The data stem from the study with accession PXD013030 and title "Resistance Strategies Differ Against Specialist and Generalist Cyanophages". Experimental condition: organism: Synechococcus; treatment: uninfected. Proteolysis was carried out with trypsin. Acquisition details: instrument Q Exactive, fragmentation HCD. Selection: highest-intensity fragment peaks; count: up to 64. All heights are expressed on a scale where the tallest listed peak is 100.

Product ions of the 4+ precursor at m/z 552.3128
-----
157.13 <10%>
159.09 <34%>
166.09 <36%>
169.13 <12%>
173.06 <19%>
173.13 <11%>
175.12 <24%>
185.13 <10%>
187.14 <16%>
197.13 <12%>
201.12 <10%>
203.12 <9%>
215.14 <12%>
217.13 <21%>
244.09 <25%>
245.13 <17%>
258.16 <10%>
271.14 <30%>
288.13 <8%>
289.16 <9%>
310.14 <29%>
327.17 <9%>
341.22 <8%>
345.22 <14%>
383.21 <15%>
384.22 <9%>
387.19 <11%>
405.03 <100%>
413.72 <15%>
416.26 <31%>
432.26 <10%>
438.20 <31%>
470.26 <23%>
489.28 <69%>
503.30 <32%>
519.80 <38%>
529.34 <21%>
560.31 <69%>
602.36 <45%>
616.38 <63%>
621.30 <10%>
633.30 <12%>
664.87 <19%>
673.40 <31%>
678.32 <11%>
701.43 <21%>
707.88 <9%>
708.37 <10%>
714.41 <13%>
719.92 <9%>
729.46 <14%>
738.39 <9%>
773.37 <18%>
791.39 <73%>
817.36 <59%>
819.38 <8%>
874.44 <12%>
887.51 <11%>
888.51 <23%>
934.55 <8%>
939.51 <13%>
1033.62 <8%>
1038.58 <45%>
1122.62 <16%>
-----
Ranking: {"DGAASVLIRPAAPGTGVIAGGSIR": 0.90}
Chemical formula: C95H164N30O30
Theoretical neutral mass: 2205.2230 Da
Explained intensity: 23%
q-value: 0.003
Order taken from the database: D1-G2, A4-S5, V6-A12, P13-V17, G21-I23
Identified fragments:
mz,ion
173.06,b2
175.12,y1
244.09,b3
327.17,int APGT
341.22,int GVIA
432.26,y4
489.28,y5
560.31,y6
602.36,y19^3
673.40,y7
1122.62,b12